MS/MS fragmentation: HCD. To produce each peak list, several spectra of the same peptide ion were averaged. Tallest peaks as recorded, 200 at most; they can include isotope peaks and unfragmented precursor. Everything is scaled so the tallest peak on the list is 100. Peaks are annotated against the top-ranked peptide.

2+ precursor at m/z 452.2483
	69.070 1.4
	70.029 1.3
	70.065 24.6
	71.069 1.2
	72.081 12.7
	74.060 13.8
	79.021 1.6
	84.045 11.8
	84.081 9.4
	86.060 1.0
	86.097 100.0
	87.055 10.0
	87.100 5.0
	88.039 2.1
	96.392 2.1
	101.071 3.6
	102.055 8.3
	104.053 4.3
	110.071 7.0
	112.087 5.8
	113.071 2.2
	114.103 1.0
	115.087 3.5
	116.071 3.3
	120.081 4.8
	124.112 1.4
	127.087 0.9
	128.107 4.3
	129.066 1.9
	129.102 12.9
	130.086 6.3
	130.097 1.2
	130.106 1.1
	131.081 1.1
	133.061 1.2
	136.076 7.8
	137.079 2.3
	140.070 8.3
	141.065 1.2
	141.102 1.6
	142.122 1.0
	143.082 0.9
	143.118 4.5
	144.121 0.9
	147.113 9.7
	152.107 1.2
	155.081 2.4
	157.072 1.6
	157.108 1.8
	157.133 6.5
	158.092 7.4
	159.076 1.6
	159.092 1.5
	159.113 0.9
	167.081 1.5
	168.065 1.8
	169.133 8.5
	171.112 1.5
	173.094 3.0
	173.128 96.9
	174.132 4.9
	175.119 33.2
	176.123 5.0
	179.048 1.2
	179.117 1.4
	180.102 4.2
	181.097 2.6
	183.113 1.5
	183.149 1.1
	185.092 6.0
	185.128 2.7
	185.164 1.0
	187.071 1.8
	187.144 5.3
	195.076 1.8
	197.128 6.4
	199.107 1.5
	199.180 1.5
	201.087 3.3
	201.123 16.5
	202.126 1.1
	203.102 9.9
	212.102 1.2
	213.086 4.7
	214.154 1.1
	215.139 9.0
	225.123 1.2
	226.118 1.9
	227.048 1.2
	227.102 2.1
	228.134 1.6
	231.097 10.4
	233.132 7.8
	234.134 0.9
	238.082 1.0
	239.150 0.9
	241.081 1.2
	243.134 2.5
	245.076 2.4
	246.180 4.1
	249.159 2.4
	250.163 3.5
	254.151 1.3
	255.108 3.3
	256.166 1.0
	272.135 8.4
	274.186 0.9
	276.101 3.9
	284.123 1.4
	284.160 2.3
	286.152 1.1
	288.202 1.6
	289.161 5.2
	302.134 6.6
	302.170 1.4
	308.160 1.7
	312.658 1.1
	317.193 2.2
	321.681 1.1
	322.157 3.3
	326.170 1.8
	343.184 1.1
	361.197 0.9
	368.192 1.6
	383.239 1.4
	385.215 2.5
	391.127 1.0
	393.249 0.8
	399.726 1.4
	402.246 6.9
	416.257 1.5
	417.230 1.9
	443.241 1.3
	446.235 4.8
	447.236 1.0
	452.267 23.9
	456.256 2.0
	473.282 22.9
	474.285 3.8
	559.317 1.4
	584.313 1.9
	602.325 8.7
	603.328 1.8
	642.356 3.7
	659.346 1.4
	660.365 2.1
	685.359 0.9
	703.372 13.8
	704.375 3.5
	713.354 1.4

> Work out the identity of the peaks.
y1 at 175.119, y2 at 289.161, y3 at 402.246, y4 at 473.282, y5 at 602.325, y6 at 703.372, b2 at 201.123, b3 at 302.170, y1-H2O at 157.108, y1-NH3 at 158.092, y2-NH3 at 272.135, y3-NH3 at 385.215, y4-NH3 at 456.256, y5-H2O at 584.313, y6-H2O at 685.359, y6-H2O++ at 343.184, y7-H2O++ at 399.726, b2-H2O at 183.113, b3-H2O at 284.160, a2 at 173.128, precursor-H2O++ at 443.241, internal AL-CO at 157.133, internal EA-CO at 173.094, internal AL at 185.128, internal LT-CO at 187.144, internal LT-H2O at 197.128, internal EA at 201.087, internal TE-CO at 203.102, internal TE-H2O at 213.086, internal LT at 215.139, internal LN at 228.134, internal TE at 231.097, internal TEA-H2O at 284.123, internal TEA at 302.134, imm. T at 74.060, imm. E-H2O at 84.045, imm. L/I at 86.097, imm. N at 87.055, imm. E at 102.055, imm. R-NH3 at 112.087, imm. L/I isotope at 87.100, a2 isotope at 174.132, y1 isotope at 176.123, b2 isotope at 202.126, y4 isotope at 474.285, y5 isotope at 603.328, y6 isotope at 704.375

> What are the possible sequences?
* SLTEALNR 0.99